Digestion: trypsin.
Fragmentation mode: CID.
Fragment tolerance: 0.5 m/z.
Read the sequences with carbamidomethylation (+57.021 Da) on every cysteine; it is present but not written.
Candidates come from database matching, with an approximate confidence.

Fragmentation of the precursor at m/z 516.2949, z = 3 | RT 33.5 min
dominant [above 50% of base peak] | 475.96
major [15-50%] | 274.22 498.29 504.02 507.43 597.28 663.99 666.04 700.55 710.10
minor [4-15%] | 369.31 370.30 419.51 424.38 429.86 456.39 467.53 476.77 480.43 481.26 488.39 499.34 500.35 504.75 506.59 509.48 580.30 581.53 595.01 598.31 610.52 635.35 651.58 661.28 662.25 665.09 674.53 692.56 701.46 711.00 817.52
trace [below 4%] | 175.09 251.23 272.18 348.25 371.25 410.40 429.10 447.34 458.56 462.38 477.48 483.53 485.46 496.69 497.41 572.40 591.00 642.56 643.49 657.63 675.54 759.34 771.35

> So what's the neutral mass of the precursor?
The calculation (m/z − 1.00728) × 3 returns 1545.863 Da.

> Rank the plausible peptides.
KAQGPDLHQNVIVK
Assignment confidence: almost certain

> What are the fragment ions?
475.96 y8 2+ | 597.28 b6 | 710.10 y13 2+ | 700.55 y6 | 651.58 b12 2+ | 598.31 b6 iso1 | 595.01 b11 2+ | 419.51 y7 2+ | 610.52 y11 2+ | 674.53 y12 2+ | 572.40 y5

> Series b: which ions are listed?
b6, b11 and b12.

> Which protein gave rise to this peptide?
Mitochondria-eating protein C-terminal domain-containing protein (CGI_10002917, K1QK25), residues 705 to 718; it is shared, with other genes numbering 2.